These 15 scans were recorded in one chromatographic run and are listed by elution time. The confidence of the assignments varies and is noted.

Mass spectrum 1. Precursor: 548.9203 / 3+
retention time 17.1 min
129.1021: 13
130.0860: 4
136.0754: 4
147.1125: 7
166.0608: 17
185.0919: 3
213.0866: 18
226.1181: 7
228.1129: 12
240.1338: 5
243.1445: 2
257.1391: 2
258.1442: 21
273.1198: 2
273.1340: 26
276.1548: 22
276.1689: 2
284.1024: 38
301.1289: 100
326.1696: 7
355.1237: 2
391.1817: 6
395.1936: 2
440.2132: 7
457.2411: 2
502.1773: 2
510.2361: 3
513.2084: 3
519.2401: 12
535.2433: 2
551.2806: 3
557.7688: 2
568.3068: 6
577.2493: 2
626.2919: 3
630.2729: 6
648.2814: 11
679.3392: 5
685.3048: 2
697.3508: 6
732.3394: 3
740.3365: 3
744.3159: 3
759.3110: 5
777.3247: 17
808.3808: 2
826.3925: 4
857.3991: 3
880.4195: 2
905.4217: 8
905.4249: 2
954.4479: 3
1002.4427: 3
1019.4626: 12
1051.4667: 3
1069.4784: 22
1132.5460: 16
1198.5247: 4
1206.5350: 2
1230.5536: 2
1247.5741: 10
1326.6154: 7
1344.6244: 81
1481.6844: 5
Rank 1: YHPDINKEEGADEK
P(correct): 99%
Not ruled out: none
Explained peaks:
- 129.10: y(1)-H2O+
- 130.09: y(1)-NH3+
- 136.08: immonium Y
- 147.11: y(1)+
- 185.09: internal PD-CO
- 213.09: internal PD
- 243.14: internal NK
- 258.14: y(2)-H2O+
- 273.13: a(2)+
- 276.15: y(2)+
- 301.13: b(2)+
- 326.17: internal PDI
- 391.18: y(3)+
- 440.21: internal PDIN
- 510.24: y(9)++
- 513.21: b(4)+
- 519.24: y(5)+
- 557.77: y(10)-H2O++
- 568.31: internal PDINK
- 626.29: b(5)+
- 630.27: y(6)-H2O+
- 648.28: y(6)+
- 685.30: b(12)++
- 697.35: internal PDINKE
- 732.34: y(13)-H2O++
- 740.34: b(6)+
- 759.31: y(7)-H2O+
- 777.32: y(7)+
- 905.42: y(8)+
- 1002.44: y(9)-NH3+
- 1019.46: y(9)+
- 1132.55: y(10)+
- 1230.55: y(11)-NH3+
- 1247.57: y(11)+
- 1326.62: y(12)-H2O+
- 1344.62: y(12)+
- 1481.68: y(13)+

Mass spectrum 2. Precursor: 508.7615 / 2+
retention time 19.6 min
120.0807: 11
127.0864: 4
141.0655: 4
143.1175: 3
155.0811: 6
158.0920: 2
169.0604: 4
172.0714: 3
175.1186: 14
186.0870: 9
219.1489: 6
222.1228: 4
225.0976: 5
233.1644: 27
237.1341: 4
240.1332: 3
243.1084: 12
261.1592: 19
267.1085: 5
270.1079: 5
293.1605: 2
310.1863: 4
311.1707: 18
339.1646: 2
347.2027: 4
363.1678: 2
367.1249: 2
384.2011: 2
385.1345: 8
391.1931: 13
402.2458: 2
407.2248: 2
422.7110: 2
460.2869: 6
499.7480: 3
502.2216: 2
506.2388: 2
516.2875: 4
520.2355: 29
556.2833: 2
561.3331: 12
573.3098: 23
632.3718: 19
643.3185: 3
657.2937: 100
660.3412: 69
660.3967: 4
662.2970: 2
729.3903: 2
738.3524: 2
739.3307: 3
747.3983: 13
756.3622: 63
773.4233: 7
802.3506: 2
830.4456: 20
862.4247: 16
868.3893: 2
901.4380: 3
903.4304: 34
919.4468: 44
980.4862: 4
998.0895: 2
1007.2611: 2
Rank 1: IFVHESER
P(correct): 99%
Not ruled out: none
Explained peaks:
- 120.08: immonium F
- 158.09: y(1)-NH3+
- 175.12: y(1)+
- 233.16: a(2)+
- 237.13: internal VH
- 261.16: b(2)+
- 267.11: internal HE
- 384.20: internal FVH
- 391.19: y(3)+
- 502.22: y(4)-H2O+
- 520.24: y(4)+
- 657.29: y(5)+
- 738.35: y(6)-H2O+
- 739.33: y(6)-NH3+
- 756.36: y(6)+
- 903.43: y(7)+

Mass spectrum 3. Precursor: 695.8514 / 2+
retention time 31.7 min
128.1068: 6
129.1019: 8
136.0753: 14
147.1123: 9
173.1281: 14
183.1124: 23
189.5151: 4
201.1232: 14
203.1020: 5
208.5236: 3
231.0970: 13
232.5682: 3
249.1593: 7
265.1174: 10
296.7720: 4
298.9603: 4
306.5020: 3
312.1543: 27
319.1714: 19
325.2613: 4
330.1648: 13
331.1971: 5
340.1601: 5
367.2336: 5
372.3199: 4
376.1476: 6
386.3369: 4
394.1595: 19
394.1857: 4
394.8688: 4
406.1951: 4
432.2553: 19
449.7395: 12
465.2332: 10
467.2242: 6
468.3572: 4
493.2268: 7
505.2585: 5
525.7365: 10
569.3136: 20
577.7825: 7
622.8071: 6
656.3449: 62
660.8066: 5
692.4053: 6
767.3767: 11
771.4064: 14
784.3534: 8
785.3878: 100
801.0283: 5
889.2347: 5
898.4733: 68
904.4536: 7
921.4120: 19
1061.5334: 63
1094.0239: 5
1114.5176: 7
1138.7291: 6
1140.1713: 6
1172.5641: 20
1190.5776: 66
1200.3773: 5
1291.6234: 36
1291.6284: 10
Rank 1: VTEYLESHISGR
P(correct): 99%
Not ruled out: none
Explained peaks:
- 136.08: immonium Y
- 173.13: a(2)+
- 183.11: b(2)-H2O+
- 201.12: b(2)+
- 203.10: internal TE-CO
- 231.10: internal TE
- 312.15: b(3)-H2O+
- 319.17: y(3)+
- 330.16: b(3)+
- 376.15: internal TEY-H2O
- 394.16: internal TEY
- 406.20: internal EYL
- 432.26: y(4)+
- 449.74: y(8)++
- 465.23: a(4)+
- 467.22: internal LESH
- 493.23: b(4)+
- 569.31: y(5)+
- 656.34: y(6)+
- 767.38: y(7)-H2O+
- 785.39: y(7)+
- 898.47: y(8)+
- 1061.53: y(9)+
- 1172.56: y(10)-H2O+
- 1190.58: y(10)+
- 1291.63: y(11)+

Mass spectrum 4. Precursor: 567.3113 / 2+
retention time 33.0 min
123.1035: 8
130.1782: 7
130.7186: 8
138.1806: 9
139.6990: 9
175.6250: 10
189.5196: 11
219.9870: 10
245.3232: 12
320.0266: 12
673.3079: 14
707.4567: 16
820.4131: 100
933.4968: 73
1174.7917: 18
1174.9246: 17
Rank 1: TVISSGLETAR
P(correct): 60%
Not ruled out: none
Explained peaks:
- 820.41: y(8)+
- 933.50: y(9)+

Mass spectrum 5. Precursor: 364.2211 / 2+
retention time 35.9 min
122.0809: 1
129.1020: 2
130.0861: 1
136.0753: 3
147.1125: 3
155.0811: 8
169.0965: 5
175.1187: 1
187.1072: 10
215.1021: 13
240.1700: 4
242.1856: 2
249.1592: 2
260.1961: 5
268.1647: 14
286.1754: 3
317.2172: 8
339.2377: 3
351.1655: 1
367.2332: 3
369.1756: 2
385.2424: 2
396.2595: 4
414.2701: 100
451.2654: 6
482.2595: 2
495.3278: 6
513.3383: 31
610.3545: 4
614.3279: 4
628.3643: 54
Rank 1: VDVPGLK
P(correct): 99%
Not ruled out: none
Explained peaks:
- 129.10: y(1)-H2O+
- 130.09: y(1)-NH3+
- 147.11: y(1)+
- 155.08: internal PG
- 187.11: a(2)+
- 215.10: b(2)+
- 242.19: y(2)-H2O+
- 260.20: y(2)+
- 268.16: internal PGL
- 286.18: a(3)+
- 317.22: y(3)+
- 367.23: internal VPGL
- 369.18: internal DVPG
- 396.26: y(4)-H2O+
- 414.27: y(4)+
- 513.34: y(5)+
- 610.35: y(6)-H2O+
- 628.36: y(6)+

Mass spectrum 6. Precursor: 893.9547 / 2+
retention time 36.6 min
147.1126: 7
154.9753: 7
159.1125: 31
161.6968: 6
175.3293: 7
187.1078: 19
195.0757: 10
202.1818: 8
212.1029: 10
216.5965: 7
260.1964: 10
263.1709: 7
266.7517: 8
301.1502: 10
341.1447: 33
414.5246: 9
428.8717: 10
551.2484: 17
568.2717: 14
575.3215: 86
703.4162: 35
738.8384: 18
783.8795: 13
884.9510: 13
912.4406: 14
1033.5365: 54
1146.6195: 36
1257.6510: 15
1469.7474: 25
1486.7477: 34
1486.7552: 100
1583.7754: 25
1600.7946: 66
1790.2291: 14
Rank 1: SVNPNELNTDKPSMLK
P(correct): 99%
Not ruled out: none
Explained peaks:
- 147.11: y(1)+
- 159.11: a(2)+
- 187.11: b(2)+
- 212.10: internal NP
- 260.20: y(2)+
- 301.15: b(3)+
- 341.14: internal PNE
- 568.27: internal PNELN
- 575.32: y(5)+
- 703.42: y(6)+
- 884.95: p-H2O++
- 1033.54: y(9)+
- 1146.62: y(10)+
- 1257.65: y(11)-H2O+
- 1486.76: y(13)+
- 1583.78: y(14)-NH3+
- 1600.79: y(14)+

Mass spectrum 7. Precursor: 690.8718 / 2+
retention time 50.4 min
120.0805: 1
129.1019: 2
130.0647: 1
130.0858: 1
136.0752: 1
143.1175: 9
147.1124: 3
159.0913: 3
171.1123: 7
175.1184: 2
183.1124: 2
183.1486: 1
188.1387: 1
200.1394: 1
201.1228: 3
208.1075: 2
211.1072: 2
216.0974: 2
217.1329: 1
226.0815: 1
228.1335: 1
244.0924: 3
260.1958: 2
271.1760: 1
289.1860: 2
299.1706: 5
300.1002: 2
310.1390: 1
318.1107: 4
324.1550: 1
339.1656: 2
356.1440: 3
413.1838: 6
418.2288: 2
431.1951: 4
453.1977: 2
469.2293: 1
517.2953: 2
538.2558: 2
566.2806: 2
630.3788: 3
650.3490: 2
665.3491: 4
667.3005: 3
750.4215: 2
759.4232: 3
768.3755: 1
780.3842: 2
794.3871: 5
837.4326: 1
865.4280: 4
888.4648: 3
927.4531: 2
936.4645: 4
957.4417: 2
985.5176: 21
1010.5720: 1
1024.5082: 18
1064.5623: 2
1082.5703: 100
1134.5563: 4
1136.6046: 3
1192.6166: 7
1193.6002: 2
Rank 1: GLQPPEELVEAAK
P(correct): 99%
Not ruled out: none
Explained peaks:
- 129.10: y(1)-H2O+
- 130.09: y(1)-NH3+
- 143.12: a(2)+
- 147.11: y(1)+
- 171.11: b(2)+
- 200.14: y(2)-H2O+
- 201.12: y(2)-NH3+
- 271.18: a(3)+
- 289.19: y(3)+
- 299.17: b(3)+
- 324.16: internal PPE
- 356.14: internal PEE
- 418.23: y(4)+
- 453.20: internal PPEE
- 469.23: internal PEEL
- 517.30: y(5)+
- 566.28: internal PPEEL
- 630.38: y(6)+
- 665.35: internal PPEELV
- 759.42: y(7)+
- 888.46: y(8)+
- 985.52: y(9)+
- 1064.56: y(10)-H2O+
- 1082.57: y(10)+
- 1192.62: y(11)-H2O+
- 1193.60: y(11)-NH3+

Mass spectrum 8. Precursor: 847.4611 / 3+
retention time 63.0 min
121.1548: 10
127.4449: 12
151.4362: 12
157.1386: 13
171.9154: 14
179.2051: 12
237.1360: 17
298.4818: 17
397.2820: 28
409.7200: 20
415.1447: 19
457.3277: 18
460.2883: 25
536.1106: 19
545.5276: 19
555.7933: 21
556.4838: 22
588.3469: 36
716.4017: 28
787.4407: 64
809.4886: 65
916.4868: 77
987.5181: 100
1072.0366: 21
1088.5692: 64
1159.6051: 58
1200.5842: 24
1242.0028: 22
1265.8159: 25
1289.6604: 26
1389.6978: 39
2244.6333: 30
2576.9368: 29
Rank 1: IVIALGGNAIQTTEATAEAQQTAIR
P(correct): 90%
Not ruled out: none
Explained peaks:
- 397.28: b(4)+
- 460.29: y(4)+
- 588.35: y(5)+
- 716.40: y(6)+
- 787.44: y(7)+
- 809.49: b(9)+
- 916.49: y(8)+
- 987.52: y(9)+
- 1088.57: y(10)+
- 1159.61: y(11)+
- 1389.70: y(13)+

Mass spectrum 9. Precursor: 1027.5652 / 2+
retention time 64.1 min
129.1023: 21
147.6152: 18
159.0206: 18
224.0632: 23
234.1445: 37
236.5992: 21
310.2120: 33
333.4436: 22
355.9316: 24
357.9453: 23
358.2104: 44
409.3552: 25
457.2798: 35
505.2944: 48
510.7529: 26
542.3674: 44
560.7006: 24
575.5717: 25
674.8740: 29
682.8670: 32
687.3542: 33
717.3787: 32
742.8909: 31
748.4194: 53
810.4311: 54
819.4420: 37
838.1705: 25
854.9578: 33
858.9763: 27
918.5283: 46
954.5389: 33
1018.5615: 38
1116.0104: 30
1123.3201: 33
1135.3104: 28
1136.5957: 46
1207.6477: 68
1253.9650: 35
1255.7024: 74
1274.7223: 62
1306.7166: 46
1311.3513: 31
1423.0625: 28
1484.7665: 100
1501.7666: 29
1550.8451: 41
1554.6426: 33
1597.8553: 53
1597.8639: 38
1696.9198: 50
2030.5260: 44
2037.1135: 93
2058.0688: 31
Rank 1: FPLVLGGDHSIAVGSVSAISK
P(correct): 90%
Not ruled out: none
Explained peaks:
- 129.10: y(1)-H2O+
- 234.14: y(2)+
- 310.21: internal PLV
- 358.21: b(3)+
- 457.28: b(4)+
- 505.29: y(5)+
- 742.89: y(16)++
- 748.42: y(8)+
- 918.53: y(10)+
- 1018.56: p-H2O++
- 1136.60: b(11)+
- 1207.65: b(12)+
- 1255.70: y(13)+
- 1306.72: b(13)+
- 1484.77: y(16)+
- 1597.86: y(17)+
- 1696.92: y(18)+

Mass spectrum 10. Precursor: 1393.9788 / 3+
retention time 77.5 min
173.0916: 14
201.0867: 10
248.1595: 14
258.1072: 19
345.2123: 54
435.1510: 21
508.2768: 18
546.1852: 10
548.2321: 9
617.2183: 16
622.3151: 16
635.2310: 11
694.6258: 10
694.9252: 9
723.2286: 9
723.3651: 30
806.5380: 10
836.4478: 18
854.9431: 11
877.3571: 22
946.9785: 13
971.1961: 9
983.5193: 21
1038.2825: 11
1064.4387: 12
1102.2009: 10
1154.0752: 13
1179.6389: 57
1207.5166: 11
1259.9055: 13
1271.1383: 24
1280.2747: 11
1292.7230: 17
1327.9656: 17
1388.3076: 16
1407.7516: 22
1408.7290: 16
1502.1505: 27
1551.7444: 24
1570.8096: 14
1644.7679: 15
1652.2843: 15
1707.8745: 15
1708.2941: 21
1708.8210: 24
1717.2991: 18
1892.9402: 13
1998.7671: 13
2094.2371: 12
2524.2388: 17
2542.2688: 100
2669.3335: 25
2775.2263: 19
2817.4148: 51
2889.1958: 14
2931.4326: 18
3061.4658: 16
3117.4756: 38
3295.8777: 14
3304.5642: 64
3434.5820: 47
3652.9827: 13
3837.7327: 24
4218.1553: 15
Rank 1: AEGFDDIEWGEDFGAPHETAIANHYDLPVFITNYPTK
P(correct): 99%
Not ruled out: none
Explained peaks:
- 173.09: a(2)+
- 201.09: b(2)+
- 248.16: y(2)+
- 258.11: b(3)+
- 345.21: y(3)+
- 435.15: internal GFDD
- 508.28: y(4)+
- 617.22: b(6)-H2O+
- 622.32: y(5)+
- 635.23: b(6)+
- 723.37: y(6)+
- 836.45: y(7)+
- 877.36: b(8)+
- 946.98: y(16)++
- 983.52: y(8)+
- 1154.08: y(20)++
- 1179.64: y(10)+
- 1271.14: y(22)++
- 1292.72: y(11)+
- 1388.31: p-NH3+++
- 1407.75: y(12)+
- 1570.81: y(13)+
- 1652.28: y(29)++
- 1707.87: y(14)+
- 1708.29: y(30)-NH3++
- 1892.94: y(16)+
- 2524.24: y(22)-NH3+
- 2669.33: y(24)+
- 2931.43: y(26)+
- 3117.48: y(28)+

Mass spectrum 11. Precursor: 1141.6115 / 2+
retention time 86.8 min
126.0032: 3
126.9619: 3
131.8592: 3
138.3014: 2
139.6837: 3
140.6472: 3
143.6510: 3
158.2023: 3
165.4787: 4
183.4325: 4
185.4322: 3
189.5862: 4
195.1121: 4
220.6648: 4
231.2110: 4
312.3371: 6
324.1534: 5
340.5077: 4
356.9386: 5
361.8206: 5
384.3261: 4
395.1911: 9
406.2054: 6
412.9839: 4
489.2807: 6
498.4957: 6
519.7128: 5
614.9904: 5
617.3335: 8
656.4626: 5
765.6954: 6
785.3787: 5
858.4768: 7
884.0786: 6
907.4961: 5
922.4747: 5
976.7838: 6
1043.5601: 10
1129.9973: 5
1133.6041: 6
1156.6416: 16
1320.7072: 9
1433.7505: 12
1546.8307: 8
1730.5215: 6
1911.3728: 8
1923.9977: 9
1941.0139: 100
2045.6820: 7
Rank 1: LDIPPEALNYIANQIQSNIR
P(correct): 90%
Not ruled out: none
Explained peaks:
- 195.11: internal PP
- 324.15: internal PPE
- 395.19: internal PPEA
- 489.28: y(4)+
- 617.33: y(5)+
- 858.48: y(7)+
- 922.47: y(16)++
- 1043.56: y(9)+
- 1156.64: y(10)+
- 1433.75: y(12)+
- 1546.83: y(13)+
- 1924.00: y(17)-NH3+
- 1941.01: y(17)+

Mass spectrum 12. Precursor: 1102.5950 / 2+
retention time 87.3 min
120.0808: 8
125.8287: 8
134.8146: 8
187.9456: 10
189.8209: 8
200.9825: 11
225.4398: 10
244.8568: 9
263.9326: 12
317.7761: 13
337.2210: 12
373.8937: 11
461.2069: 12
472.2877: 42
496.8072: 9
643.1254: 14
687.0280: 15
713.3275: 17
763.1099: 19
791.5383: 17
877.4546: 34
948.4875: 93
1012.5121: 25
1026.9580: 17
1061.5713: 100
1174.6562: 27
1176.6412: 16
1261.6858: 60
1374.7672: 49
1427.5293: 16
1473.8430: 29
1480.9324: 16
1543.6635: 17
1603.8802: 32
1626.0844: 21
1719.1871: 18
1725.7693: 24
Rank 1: LSQAAMEVLSIIAYNQPLSR
P(correct): 90%
Not ruled out: none
Explained peaks:
- 472.29: y(4)+
- 713.33: b(7)-H2O+
- 877.45: y(7)+
- 948.49: y(8)+
- 1012.51: b(10)-H2O+
- 1061.57: y(9)+
- 1174.66: y(10)+
- 1261.69: y(11)+
- 1374.77: y(12)+
- 1473.84: y(13)+

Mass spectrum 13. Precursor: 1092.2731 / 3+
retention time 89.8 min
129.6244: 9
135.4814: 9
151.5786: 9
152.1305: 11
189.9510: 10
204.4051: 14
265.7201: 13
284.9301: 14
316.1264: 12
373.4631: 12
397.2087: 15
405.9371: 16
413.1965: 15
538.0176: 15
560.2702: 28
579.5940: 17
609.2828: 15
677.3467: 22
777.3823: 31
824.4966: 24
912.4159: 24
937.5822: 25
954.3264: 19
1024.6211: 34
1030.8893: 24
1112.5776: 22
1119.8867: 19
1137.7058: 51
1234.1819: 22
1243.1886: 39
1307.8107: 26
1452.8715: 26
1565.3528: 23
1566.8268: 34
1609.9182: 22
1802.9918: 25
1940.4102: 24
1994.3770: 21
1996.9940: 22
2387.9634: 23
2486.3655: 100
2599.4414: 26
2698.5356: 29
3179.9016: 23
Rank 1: AIETYVLPQHSVIDVGTGSGILSIASHLIGVK
P(correct): 90%
Not ruled out: none
Explained peaks:
- 397.21: b(4)-H2O+
- 560.27: b(5)-H2O+
- 677.35: b(6)+
- 824.50: y(8)+
- 937.58: y(9)+
- 1024.62: y(10)+
- 1137.71: y(11)+
- 1234.18: y(25)-H2O++
- 1243.19: y(25)++
- 1307.81: y(13)+
- 1566.83: b(14)+
- 1609.92: y(17)+

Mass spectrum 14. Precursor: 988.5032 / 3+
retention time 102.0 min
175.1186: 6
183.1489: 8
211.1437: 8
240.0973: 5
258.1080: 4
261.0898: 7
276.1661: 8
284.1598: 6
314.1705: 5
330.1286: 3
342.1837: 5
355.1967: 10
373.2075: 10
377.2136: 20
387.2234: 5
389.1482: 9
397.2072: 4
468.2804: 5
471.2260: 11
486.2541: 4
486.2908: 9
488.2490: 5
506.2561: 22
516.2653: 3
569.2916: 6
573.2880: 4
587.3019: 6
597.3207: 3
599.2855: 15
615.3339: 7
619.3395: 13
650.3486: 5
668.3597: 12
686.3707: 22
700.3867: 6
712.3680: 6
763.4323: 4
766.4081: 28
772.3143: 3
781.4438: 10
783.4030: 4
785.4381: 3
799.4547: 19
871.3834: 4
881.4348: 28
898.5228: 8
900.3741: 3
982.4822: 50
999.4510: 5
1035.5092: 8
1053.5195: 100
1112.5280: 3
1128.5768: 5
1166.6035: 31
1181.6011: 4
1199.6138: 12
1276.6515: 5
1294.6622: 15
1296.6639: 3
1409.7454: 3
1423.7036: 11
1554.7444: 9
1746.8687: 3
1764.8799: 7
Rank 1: VTTAIEAIVDDAPIMEQIATDFLETTR
P(correct): 99%
Not ruled out: none
Explained peaks:
- 175.12: y(1)+
- 183.15: internal PI-CO
- 211.14: internal PI
- 240.10: internal EQ-H2O
- 258.11: internal EQ
- 261.09: internal ME
- 276.17: y(2)+
- 284.16: b(3)-H2O+
- 314.17: internal AIE
- 330.13: internal VDD
- 342.18: internal PIM
- 355.20: b(4)-H2O+
- 373.21: b(4)+
- 377.21: y(3)+
- 387.22: internal TTAI
- 389.15: internal MEQ
- 397.21: internal DAPI
- 468.28: b(5)-H2O+
- 471.23: internal PIME
- 486.29: b(5)+
- 488.25: y(4)-H2O+
- 506.26: y(4)+
- 597.32: b(6)-H2O+
- 599.29: internal PIMEQ
- 615.33: b(6)+
- 619.34: y(5)+
- 668.36: b(7)-H2O+
- 686.37: b(7)+
- 712.37: internal PIMEQI
- 766.41: y(6)+
- 781.44: b(8)-H2O+
- 799.45: b(8)+
- 881.43: y(7)+
- 898.52: b(9)+
- 982.48: y(8)+
- 1035.51: y(9)-H2O+
- 1053.52: y(9)+
- 1128.58: b(11)+
- 1166.60: y(10)+
- 1181.60: b(12)-H2O+
- 1199.61: b(12)+
- 1276.65: y(11)-H2O+
- 1294.66: y(11)+
- 1296.66: b(13)+
- 1409.75: b(14)+
- 1423.70: y(12)+
- 1554.74: y(13)+
- 1746.87: y(15)-H2O+
- 1764.88: y(15)+

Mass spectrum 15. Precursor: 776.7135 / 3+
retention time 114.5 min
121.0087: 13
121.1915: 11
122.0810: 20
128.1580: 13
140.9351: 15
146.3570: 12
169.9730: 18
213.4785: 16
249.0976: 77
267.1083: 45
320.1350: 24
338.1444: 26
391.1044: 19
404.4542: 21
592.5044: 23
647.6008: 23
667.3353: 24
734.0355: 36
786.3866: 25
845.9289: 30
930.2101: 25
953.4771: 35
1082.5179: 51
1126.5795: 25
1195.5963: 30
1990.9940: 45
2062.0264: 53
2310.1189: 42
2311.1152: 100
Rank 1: EHASNVGISTHLETAAGFLMDK
P(correct): 90%
Not ruled out: none
Explained peaks:
- 249.10: b(2)-H2O+
- 267.11: b(2)+
- 320.14: b(3)-H2O+
- 338.14: b(3)+
- 845.93: y(16)++
- 953.48: y(9)+
- 1082.52: y(10)+
- 1195.60: y(11)+
- 1990.99: y(19)+
- 2062.03: y(20)+

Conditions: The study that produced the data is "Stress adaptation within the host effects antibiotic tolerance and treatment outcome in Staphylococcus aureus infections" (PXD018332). Material from Staphylococcus aureus was analysed. Peptides were generated by digestion with trypsin. Measurements were performed with Q Exactive as the instrument.